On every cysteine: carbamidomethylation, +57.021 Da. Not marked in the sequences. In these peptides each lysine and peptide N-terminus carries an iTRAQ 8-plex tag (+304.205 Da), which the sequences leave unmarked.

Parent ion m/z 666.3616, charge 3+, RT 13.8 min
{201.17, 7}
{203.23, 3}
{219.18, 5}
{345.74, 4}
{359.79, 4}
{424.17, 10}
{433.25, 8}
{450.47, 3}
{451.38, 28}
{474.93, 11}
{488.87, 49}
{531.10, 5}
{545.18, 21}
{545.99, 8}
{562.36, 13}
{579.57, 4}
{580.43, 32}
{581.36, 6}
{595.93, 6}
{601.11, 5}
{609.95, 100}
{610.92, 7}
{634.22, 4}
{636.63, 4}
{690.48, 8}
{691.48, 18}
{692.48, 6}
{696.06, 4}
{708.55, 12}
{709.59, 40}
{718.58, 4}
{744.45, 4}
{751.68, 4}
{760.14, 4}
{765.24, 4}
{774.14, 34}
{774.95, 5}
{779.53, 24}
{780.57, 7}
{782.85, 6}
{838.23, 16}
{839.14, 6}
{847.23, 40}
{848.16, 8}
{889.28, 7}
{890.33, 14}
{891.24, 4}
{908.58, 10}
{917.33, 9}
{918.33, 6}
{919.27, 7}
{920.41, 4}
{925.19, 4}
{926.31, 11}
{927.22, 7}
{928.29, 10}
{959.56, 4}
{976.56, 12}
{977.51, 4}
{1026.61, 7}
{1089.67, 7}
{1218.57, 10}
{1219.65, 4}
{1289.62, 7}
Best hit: QREEEIEAQEK, probability 99%
Modifications: only the fixed ones; Molecular formula: C70[13C]14H141N23[15N]2O30; Precursor error: -2.8 ppm; Backbone bonds with an ion: 9 of 10; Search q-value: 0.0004
Annotation:
359.79  b3^2
424.17  b4^2
433.25  b1
451.38  y1
488.87  b5^2
545.18  b6^2
562.36  y2-18
580.43  y2
581.36  y2 13C
609.95  b7^2
691.48  y3-17
692.48  y3-17 13C
708.55  y3
709.59  b9^2
718.58  b3
774.14  b10^2
779.53  y4
780.57  y4 13C
908.58  y5
959.56  b5-17
976.56  b5
977.51  b5 13C
1089.67  b6
1218.57  b7
1219.65  b7 13C
1289.62  b8

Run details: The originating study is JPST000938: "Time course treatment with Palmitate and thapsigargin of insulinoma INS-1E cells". This sample is of Rattus rattus origin. Sample conditions: material: INS-1E insulinoma cells; strain: INS-1E. Proteolytic enzyme: trypsin. Fragmentation was carried out by CID, with LTQ Orbitrap Velos as the instrument. Fragment tolerance: 0.5 m/z.